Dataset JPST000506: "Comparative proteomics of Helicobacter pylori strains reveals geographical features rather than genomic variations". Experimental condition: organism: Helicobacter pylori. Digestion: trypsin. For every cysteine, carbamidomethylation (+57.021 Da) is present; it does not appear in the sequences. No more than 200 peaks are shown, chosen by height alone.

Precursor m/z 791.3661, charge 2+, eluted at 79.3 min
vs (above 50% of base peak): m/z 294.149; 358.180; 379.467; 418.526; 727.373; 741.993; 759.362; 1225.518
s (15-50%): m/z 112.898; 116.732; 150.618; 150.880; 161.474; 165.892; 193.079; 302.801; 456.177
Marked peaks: 759.362 prec-CH4SO++, 358.180 b3, 294.149 y2
Sequences that fit:
1) M(+15.99)PIQTNQTQTEM(+15.99)K, about even